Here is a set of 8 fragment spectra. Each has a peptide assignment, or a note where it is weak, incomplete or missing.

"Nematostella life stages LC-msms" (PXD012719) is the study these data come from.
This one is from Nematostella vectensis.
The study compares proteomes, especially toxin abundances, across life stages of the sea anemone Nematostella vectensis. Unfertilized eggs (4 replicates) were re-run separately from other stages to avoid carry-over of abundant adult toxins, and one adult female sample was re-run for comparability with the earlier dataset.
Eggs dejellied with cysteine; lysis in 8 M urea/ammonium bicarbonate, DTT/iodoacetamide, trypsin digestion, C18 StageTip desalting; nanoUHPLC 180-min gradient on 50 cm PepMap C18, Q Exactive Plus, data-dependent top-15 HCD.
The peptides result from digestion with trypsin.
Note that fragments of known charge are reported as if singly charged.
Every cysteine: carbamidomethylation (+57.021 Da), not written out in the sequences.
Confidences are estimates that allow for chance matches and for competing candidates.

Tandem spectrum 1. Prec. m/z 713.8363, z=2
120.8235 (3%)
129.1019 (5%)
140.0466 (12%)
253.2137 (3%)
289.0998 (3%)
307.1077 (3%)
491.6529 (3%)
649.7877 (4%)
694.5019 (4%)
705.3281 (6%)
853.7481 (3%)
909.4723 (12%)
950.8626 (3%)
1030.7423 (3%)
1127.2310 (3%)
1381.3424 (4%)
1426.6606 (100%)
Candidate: KDNCPFHQQPR
Confidence: 60%
Next best: something unlisted (40%)
Ions assigned: 649.7877 y10^2; 705.3281 prec-NH3^2; 909.4723 y7; 1426.6606 prec

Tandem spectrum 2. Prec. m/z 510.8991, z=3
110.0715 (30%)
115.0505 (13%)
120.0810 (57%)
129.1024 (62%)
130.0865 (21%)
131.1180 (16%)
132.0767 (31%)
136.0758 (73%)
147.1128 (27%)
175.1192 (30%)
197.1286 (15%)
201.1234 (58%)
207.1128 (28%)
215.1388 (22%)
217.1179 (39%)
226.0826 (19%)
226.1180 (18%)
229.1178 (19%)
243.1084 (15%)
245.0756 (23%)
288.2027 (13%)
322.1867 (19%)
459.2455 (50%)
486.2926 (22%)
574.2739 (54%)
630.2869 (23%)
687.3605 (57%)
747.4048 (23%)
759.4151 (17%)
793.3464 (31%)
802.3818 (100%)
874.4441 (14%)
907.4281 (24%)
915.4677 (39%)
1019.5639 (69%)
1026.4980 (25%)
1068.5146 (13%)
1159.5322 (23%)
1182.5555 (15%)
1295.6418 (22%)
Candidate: NQEDEIDIDHFR
Confidence: 99%
Next best: none found
PTMs: none
Elemental formula: C64H95N19O25
Matched intensity: 49%
Bonds covered: 9 of 11
From protein: AIG1-type G domain-containing protein (NEMVEDRAFT_v1g208361, A7S8D1)
Ions assigned: 110.0715 H immonium; 120.0810 F immonium; 175.1192 y1; 201.1234 internal-ID-CO; 226.0826 b2-NH3; 229.1178 internal-ID; 243.1084 b2; 245.0756 internal-ED; 322.1867 y2; 459.2455 y3; 574.2739 y4; 687.3605 y5; 802.3818 y6; 915.4677 y7; 1026.4980 y8-H2O; 1159.5322 y9

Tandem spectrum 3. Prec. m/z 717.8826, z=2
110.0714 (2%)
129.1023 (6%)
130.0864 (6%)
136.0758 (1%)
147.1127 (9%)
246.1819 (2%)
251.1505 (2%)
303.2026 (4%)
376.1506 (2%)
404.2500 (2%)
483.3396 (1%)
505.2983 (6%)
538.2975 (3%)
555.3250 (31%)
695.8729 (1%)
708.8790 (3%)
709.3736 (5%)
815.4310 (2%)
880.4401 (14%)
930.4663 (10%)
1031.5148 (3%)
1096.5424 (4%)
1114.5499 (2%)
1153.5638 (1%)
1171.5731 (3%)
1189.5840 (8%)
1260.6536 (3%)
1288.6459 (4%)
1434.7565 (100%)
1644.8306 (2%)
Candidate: RLGLDPYDTTGVK
Confidence: 99%
Next best: none found
PTMs: none
Elemental formula: C63H103N17O21
Matched intensity: 94%
Bonds covered: 6 of 12
From protein: Uncharacterized protein (NEMVEDRAFT_v1g208016, A7S7J3)
Ions assigned: 129.1023 y1-H2O; 130.0864 y1-NH3; 136.0758 Y immonium; 147.1127 y1; 246.1819 y2; 303.2026 y3; 376.1506 internal-DPY; 404.2500 y4; 505.2983 y5; 538.2975 b5-NH3; 555.3250 b5; 708.8790 prec-H2O^2; 709.3736 prec-NH3^2; 880.4401 y8; 930.4663 b8; 1031.5148 b9; 1114.5499 b10-H2O; 1171.5731 b11-H2O; 1189.5840 b11; 1260.6536 y12-H2O; 1288.6459 b12; 1434.7565 prec

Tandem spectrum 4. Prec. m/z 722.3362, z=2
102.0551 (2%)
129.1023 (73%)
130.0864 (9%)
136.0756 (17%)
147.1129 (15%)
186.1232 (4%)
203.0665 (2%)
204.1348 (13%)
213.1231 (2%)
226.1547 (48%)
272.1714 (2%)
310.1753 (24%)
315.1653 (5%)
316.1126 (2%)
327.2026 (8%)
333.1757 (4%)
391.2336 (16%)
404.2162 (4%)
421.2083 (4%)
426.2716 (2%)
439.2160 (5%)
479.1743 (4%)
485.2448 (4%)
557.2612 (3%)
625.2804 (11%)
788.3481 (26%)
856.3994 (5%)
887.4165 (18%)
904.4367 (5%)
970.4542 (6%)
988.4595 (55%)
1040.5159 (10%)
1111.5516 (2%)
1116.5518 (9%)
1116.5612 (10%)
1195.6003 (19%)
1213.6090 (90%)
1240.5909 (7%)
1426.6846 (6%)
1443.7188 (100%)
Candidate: DDPKTVYGEEYK
Confidence: 99%
Next best: none found
PTMs: none
Elemental formula: C64H94N14O24
Matched intensity: 69%
Bonds covered: 9 of 11
Ions assigned: 102.0551 E immonium; 129.1023 y1-H2O; 130.0864 y1-NH3; 136.0756 Y immonium; 147.1129 y1; 203.0665 a2; 226.1547 internal-PK; 310.1753 y2; 316.1126 internal-GEE; 327.2026 internal-PKT; 421.2083 y3-H2O; 426.2716 internal-PKTV; 439.2160 y3; 479.1743 internal-YGEE; 557.2612 b5; 625.2804 y5; 788.3481 y6; 887.4165 y7; 970.4542 y8-H2O; 988.4595 y8; 1116.5612 y9; 1195.6003 y10-H2O; 1213.6090 y10

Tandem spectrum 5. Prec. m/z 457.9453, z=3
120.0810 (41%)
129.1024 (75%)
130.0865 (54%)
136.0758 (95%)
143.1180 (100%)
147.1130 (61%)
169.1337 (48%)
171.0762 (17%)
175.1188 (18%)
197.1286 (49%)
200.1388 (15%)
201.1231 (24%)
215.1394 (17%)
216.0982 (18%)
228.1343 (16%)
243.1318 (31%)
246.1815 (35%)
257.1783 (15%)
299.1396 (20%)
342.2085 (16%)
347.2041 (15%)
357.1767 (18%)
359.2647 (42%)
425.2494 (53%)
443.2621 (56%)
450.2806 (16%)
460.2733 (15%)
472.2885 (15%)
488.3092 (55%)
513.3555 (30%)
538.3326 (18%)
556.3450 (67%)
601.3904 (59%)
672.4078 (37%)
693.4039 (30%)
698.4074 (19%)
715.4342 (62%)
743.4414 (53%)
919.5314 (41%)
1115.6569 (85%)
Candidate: KNVTLTNIELVK
Confidence: 99%
Next best: none found
PTMs: none
Elemental formula: C61H110N16O19
Matched intensity: 44%
Bonds covered: 9 of 11
From protein: Gelsolin-like domain-containing protein (NEMVEDRAFT_v1g243391, A7S7K4)
Ions assigned: 129.1024 y1-H2O; 130.0865 y1-NH3; 147.1130 y1; 246.1815 y2; 342.2085 b3; 357.1767 internal-NIE; 359.2647 y3; 425.2494 b4-H2O; 443.2621 b4; 488.3092 y4; 538.3326 b5-H2O; 556.3450 b5; 601.3904 y5; 698.4074 y6-NH3; 715.4342 y6

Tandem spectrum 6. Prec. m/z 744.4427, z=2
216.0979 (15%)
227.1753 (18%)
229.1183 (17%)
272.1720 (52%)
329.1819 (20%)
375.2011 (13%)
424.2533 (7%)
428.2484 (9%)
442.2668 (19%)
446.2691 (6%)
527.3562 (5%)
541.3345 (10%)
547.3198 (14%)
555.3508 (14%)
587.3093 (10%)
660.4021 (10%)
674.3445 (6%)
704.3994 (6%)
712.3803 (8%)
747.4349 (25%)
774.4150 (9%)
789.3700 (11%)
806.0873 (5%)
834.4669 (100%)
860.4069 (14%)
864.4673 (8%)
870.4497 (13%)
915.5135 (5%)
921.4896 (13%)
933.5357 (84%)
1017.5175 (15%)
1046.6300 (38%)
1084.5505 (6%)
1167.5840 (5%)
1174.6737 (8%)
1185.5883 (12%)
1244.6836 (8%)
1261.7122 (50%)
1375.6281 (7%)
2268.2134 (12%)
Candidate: LISQLVSSITASLR
Confidence: 99%
Next best: none found
PTMs: none
Elemental formula: C65H118N18O21
Matched intensity: 64%
Bonds covered: 9 of 13
From protein: Tubulin alpha chain (NEMVEDRAFT_v1g186200, A7S698)
Ions assigned: 216.0979 internal-SQ; 227.1753 b2; 329.1819 internal-ISQ; 424.2533 b4-H2O; 428.2484 internal-SQLV; 442.2668 b4; 446.2691 y4; 527.3562 a5; 547.3198 y5; 555.3508 b5; 660.4021 y6; 747.4349 y7; 834.4669 y8; 933.5357 y9; 1046.6300 y10; 1174.6737 y11; 1244.6836 y12-NH3; 1261.7122 y12

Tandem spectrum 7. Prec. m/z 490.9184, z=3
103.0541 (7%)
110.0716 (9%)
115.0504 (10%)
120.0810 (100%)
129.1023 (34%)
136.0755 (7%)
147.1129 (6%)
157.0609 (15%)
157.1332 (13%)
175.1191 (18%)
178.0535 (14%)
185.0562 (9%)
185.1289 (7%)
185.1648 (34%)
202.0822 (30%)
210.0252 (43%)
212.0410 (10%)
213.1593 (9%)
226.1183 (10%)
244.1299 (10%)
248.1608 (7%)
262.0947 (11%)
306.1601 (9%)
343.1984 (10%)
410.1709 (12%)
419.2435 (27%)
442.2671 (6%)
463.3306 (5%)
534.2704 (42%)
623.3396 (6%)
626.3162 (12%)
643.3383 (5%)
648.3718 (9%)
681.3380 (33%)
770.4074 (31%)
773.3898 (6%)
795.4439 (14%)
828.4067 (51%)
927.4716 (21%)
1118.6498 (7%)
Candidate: SNVDKVFFDLMR
Confidence: 99%
Next best: none found
PTMs: none
Elemental formula: C66H103N17O19S
Matched intensity: 56%
Bonds covered: 8 of 11
From protein: small monomeric GTPase (NEMVEDRAFT_v1g181274, A7RRV2)
Ions assigned: 120.0810 F immonium; 175.1191 y1; 185.0562 b2-NH3; 202.0822 b2; 244.1299 internal-DK; 306.1601 y2; 343.1984 internal-VDK; 410.1709 internal-FFD; 419.2435 y3; 442.2671 internal-VDKV; 534.2704 y4; 626.3162 b6-NH3; 643.3383 b6; 681.3380 y5; 773.3898 b7-NH3; 828.4067 y6; 927.4716 y7

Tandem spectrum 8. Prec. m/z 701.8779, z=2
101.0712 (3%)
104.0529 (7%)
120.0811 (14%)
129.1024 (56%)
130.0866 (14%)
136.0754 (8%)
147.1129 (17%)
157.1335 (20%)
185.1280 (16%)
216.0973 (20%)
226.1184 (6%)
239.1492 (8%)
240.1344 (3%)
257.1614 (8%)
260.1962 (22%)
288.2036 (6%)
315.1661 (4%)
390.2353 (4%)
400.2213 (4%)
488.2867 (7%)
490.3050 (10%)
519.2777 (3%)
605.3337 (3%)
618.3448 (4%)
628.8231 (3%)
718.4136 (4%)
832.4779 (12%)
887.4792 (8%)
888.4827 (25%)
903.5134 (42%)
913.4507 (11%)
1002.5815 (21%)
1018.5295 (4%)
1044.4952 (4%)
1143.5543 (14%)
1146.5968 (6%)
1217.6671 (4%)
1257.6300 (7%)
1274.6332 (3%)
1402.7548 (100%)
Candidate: KQQNWIDMVLK
Confidence: 99%
Next best: none found
PTMs: none
Elemental formula: C63H103N17O17S
Matched intensity: 59%
Bonds covered: 9 of 10
From protein: Phospholipase A2 (NEMVEDRAFT_v1g199410, A7RMR9)
Ions assigned: 101.0712 Q immonium; 104.0529 M immonium; 129.1024 y1-H2O; 130.0866 y1-NH3; 147.1129 y1; 239.1492 b2-H2O; 240.1344 b2-NH3; 257.1614 b2; 260.1962 y2; 490.3050 y4; 605.3337 y5; 628.8231 b10^2; 718.4136 y6; 887.4792 y7-NH3; 913.4507 b7; 1018.5295 y8; 1044.4952 b8; 1143.5543 b9; 1146.5968 y9; 1257.6300 y10-NH3; 1274.6332 y10; 1402.7548 prec